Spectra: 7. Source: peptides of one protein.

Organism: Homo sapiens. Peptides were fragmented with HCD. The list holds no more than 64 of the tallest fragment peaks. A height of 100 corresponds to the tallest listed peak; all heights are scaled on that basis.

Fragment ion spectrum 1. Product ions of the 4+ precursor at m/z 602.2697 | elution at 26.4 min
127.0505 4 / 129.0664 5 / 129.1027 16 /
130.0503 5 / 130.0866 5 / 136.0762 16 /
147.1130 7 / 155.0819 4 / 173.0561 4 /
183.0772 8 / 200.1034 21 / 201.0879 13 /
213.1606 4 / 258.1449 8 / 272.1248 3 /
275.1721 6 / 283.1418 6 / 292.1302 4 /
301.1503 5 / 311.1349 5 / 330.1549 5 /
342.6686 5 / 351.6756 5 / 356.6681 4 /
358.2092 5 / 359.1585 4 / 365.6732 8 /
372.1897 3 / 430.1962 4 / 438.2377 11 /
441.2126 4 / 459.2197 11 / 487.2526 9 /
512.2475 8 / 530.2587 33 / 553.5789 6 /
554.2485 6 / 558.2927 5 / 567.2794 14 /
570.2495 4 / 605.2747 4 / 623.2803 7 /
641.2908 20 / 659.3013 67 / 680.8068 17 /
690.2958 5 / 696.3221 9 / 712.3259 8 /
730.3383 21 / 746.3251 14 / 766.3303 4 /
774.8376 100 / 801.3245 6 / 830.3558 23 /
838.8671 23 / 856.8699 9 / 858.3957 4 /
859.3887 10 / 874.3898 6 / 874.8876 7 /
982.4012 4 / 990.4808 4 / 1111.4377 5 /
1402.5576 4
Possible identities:
  GDKSAAEAQGMSREEYEEYQK	0.99
Fragment matches: 774.8376 is y12^2, 659.3013 is b7, 530.2587 is b6, 830.3558 is y13-NH3^2, 838.8671 is y13^2, 200.1034 is internal-AQ, 730.3383 is b8, 641.2908 is b7-H2O, 680.8068 is y10^2, 129.1027 is y1-H2O, 136.0762 is imm(Y), 567.2794 is y4, 746.3251 is y11^2, 201.0879 is internal-AE, 459.2197 is b5, 438.2377 is y3, 859.3887 is y6, 696.3221 is y5, 183.0772 is internal-AE-H2O, 365.6732 is b8^2, 712.3259 is b8-H2O, 258.1449 is y2-NH3, 512.2475 is b6-H2O, 147.1130 is y1, 874.8876 is y14^2 iso1, 283.1418 is b3-H2O, 874.3898 is y14^2, 275.1721 is y2, 358.2092 is internal-KSAA, 130.0866 is y1-NH3, 301.1503 is b3, 330.1549 is b7^2, 430.1962 is y6^2, 173.0561 is b2, 356.6681 is b8-H2O^2, 441.2126 is b5-H2O, 766.3303 is y12-NH3^2, 858.3957 is b9, 292.1302 is internal-YQ, 359.1585 is internal-SAAE, 272.1248 is internal-AAE

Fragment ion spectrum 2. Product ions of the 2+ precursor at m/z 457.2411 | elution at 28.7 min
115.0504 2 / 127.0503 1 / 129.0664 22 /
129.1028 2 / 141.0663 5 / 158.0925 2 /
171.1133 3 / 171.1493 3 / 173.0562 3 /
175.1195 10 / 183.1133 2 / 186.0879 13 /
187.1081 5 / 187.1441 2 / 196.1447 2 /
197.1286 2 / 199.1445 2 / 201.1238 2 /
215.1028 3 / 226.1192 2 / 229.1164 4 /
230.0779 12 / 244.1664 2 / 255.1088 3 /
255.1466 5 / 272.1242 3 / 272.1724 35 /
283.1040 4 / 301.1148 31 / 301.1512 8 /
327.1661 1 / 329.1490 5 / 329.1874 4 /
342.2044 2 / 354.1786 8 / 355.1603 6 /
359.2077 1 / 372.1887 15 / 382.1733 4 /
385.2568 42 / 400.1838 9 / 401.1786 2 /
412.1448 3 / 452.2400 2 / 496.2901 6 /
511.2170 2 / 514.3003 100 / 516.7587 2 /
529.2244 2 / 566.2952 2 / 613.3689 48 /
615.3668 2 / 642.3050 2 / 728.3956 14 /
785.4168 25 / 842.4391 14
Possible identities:
  AGGDVELPR	0.99
Fragment matches: 514.3003 is y4, 613.3689 is y5, 385.2568 is y3, 272.1724 is y2, 301.1148 is b4, 785.4168 is y7, 129.0664 is b2, 372.1887 is a5, 842.4391 is y8, 728.3956 is y6, 186.0879 is b3, 230.0779 is internal-GGD, 175.1195 is y1, 400.1838 is b5, 496.2901 is y4-H2O, 255.1466 is y2-NH3, 329.1490 is internal-GGDV, 187.1081 is internal-DV-CO, 382.1733 is b5-H2O, 283.1040 is b4-H2O, 272.1242 is internal-GDV, 215.1028 is internal-DV, 173.0562 is internal-GD, 158.0925 is a3, 529.2244 is b6, 642.3050 is b7, 511.2170 is b6-H2O, 115.0504 is internal-GG, 342.2044 is internal-VEL

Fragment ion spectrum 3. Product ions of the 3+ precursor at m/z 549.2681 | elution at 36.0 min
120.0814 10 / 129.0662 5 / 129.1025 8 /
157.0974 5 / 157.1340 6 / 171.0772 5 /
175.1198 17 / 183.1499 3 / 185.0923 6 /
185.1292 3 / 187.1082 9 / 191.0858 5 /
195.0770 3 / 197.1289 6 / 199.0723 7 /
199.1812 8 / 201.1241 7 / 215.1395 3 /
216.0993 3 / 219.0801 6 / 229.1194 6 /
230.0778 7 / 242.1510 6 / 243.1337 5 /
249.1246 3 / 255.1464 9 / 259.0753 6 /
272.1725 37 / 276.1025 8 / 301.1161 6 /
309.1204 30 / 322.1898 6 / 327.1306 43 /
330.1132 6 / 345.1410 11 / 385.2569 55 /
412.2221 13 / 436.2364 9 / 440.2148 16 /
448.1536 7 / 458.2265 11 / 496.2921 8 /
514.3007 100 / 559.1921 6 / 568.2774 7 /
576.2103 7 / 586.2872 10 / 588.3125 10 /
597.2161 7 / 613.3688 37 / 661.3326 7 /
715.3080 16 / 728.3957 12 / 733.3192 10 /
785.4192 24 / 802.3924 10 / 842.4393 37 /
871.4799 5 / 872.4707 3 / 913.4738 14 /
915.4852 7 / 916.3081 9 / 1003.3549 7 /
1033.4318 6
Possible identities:
  ESQIQM[Oxidation]AGGDVELPR	0.99
Fragment matches: 514.3007 is y4, 385.2569 is y3, 327.1306 is b3-H2O, 842.4393 is y8, 613.3688 is y5, 272.1725 is y2, 785.4192 is y7, 175.1198 is y1, 715.3080 is b6-H2O, 440.2148 is b4-H2O, 913.4738 is y9, 728.3957 is y6, 345.1410 is b3, 458.2265 is b4, 586.2872 is b5, 733.3192 is b6, 255.1464 is y2-NH3, 276.1025 is internal-QM[Oxidation], 496.2921 is y4-H2O, 568.2774 is b5-H2O, 199.0723 is b2-H2O, 201.1241 is internal-VE-CO, 230.0778 is internal-GGD, 242.1510 is internal-QI, 301.1161 is internal-AGGD, 229.1194 is internal-VE, 219.0801 is internal-M[Oxidation]A, 1033.4318 is b10, 129.0662 is internal-AG, 191.0858 is internal-M[Oxidation]A-CO, 243.1337 is internal-EL, 215.1395 is internal-EL-CO, 216.0993 is internal-SQ

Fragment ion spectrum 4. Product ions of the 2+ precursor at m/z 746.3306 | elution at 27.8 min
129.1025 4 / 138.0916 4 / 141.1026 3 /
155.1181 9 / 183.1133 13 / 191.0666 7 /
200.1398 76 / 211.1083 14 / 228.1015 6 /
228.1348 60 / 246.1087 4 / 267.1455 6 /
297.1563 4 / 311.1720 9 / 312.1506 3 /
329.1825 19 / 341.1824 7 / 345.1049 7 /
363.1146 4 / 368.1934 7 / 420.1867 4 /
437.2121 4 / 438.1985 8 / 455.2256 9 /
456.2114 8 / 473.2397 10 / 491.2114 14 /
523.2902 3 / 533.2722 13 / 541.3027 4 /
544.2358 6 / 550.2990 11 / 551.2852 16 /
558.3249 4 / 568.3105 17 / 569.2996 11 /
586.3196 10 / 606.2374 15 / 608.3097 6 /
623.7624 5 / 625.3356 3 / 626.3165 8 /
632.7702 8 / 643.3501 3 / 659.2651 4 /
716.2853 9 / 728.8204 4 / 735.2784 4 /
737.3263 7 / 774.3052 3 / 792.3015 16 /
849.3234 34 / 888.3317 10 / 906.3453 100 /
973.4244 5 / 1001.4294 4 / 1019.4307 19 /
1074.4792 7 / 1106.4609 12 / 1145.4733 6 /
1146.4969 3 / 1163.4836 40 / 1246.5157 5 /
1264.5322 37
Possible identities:
  NLTGSLGGGEDKGDGD	0.99
Fragment matches: 906.3453 is y10, 200.1398 is a2, 228.1348 is b2, 1163.4836 is y13, 1264.5322 is y14, 849.3234 is y9, 1019.4307 is y11, 329.1825 is b3, 568.3105 is b6-H2O, 792.3015 is y8, 606.2374 is y6, 211.1083 is b2-NH3, 491.2114 is y5, 1106.4609 is y12, 569.2996 is b6-NH3, 473.2397 is b5, 888.3317 is y10-H2O, 586.3196 is b6, 455.2256 is b5-H2O, 311.1720 is b3-H2O, 632.7702 is y14^2, 626.3165 is b7-NH3, 456.2114 is b5-NH3, 737.3263 is p-H2O^2, 191.0666 is y2, 345.1049 is y4-H2O, 368.1934 is b4-H2O, 1145.4733 is y13-H2O, 623.7624 is y14-H2O^2, 1246.5157 is y14-H2O, 558.3249 is a6, 246.1087 is internal-TGS, 735.2784 is y7, 363.1146 is y4, 625.3356 is b7-H2O

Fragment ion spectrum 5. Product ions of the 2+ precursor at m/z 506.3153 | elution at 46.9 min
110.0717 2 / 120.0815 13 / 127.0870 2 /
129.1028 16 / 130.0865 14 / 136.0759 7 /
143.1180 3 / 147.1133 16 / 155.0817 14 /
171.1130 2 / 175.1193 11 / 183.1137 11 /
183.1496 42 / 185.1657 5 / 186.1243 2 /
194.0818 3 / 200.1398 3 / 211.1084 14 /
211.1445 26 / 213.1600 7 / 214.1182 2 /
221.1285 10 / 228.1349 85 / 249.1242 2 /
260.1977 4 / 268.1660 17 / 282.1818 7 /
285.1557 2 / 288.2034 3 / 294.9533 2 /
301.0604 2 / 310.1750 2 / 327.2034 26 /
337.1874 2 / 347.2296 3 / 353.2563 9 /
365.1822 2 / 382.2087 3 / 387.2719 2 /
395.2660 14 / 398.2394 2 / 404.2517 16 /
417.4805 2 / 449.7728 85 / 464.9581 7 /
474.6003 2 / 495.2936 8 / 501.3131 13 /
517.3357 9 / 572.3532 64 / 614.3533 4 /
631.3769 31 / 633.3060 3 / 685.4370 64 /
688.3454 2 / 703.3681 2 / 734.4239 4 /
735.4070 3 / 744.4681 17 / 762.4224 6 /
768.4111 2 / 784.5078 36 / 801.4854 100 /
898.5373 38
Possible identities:
  LPGLNLGSLK	0.99
Fragment matches: 801.4854 is y8, 228.1349 is internal-LN, 449.7728 is y9^2, 183.1496 is a2, 898.5373 is y9, 631.3769 is y6, 211.1445 is b2, 268.1660 is b3, 744.4681 is y7, 129.1028 is y1-H2O, 147.1133 is y1, 404.2517 is y4, 130.0865 is y1-NH3, 155.0817 is internal-PG, 517.3357 is y5, 495.2936 is b5, 614.3533 is y6-NH3, 260.1977 is y2, 734.4239 is b8-H2O, 200.1398 is internal-LN-CO, 347.2296 is y3, 382.2087 is internal-PGLN, 143.1180 is internal-GL-CO, 735.4070 is b8-NH3, 127.0870 is internal-PG-CO, 398.2394 is internal-GLNL, 285.1557 is internal-GLN, 171.1130 is internal-GL

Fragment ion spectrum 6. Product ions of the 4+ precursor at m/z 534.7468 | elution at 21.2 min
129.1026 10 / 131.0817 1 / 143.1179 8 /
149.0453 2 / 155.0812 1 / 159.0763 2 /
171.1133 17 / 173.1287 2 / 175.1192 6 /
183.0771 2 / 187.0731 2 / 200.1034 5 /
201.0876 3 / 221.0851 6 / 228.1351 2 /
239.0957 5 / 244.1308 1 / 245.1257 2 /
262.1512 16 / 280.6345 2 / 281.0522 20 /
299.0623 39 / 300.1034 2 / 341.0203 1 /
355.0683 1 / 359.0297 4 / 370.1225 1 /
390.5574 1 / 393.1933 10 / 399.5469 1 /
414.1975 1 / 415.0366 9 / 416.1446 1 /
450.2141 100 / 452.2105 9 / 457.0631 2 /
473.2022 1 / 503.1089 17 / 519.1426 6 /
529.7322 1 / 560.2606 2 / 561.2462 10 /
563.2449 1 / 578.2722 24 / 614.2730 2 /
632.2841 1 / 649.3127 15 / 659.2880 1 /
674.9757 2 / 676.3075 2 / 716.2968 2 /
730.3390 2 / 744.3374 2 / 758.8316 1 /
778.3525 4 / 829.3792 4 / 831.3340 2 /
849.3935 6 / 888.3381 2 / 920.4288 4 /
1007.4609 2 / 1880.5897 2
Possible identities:
  LGGGEDKGDGDKSAAEAQGMSR	0.99
Fragment matches: 450.2141 is y4, 578.2722 is y5, 171.1133 is b2, 262.1512 is y2, 649.3127 is y6, 393.1933 is y3, 561.2462 is y5-NH3, 452.2105 is y9-NH3^2, 143.1179 is a2, 849.3935 is y8, 175.1192 is y1, 200.1034 is internal-AQ, 829.3792 is b9, 778.3525 is y7, 920.4288 is y9, 201.0876 is internal-AE, 280.6345 is y5-H2O^2, 1007.4609 is y10, 159.0763 is internal-SA, 744.3374 is b16^2, 228.1351 is b3, 245.1257 is y2-NH3, 183.0771 is internal-AE-H2O, 674.9757 is y21^3, 187.0731 is internal-GE, 560.2606 is y5-H2O, 414.1975 is b5, 632.2841 is y6-NH3, 131.0817 is internal-SA-CO, 244.1308 is internal-DK

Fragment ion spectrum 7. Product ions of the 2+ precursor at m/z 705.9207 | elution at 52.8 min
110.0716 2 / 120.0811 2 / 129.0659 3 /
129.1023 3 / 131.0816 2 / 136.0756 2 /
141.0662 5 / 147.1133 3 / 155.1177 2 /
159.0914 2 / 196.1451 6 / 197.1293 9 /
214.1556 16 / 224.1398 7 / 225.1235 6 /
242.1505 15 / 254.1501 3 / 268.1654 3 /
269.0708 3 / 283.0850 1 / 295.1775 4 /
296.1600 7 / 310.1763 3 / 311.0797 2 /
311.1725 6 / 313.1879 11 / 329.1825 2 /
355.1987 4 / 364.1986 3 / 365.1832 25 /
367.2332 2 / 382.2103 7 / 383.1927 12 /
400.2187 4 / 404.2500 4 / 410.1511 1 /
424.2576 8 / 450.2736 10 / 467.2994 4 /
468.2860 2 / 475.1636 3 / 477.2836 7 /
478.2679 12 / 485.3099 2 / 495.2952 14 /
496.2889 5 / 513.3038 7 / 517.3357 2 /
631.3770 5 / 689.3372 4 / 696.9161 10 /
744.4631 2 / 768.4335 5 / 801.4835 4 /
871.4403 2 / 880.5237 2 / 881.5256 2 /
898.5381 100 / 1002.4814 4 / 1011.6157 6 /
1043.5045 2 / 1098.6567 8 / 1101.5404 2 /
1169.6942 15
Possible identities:
  QLASLPGLNLGSLK	0.99
Fragment matches: 898.5381 is y9, 214.1556 is a2, 1169.6942 is y12, 242.1505 is b2, 495.2952 is b5-H2O, 383.1927 is b4-NH3, 313.1879 is b3, 696.9161 is p-H2O^2, 1098.6567 is y11, 382.2103 is b4-H2O, 296.1600 is b3-NH3, 224.1398 is b2-H2O, 513.3038 is b5, 1011.6157 is y10, 225.1235 is b2-NH3, 631.3770 is y6, 400.2187 is b4, 355.1987 is internal-SLPG, 801.4835 is y8, 295.1775 is b3-H2O, 404.2500 is y4, 147.1133 is y1, 129.1023 is y1-H2O, 268.1654 is internal-LPG, 881.5256 is y9-H2O iso1, 880.5237 is y9-H2O, 744.4631 is y7, 485.3099 is a5, 517.3357 is y5

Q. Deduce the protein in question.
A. Complexin-3 (CPLX3, Q8WVH0).

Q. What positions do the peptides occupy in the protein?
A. NLTGSLGGGEDKGDGD (15-30), LGGGEDKGDGDKSAAEAQGMSR (20-41), GDKSAAEAQGMSREEYEEYQK (29-49), ESQIQMAGGDVELPR (89-103), AGGDVELPR (95-103), QLASLPGLNLGSLK (125-138), LPGLNLGSLK (129-138).

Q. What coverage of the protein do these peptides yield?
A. They cover 64 of 158 residues (41%).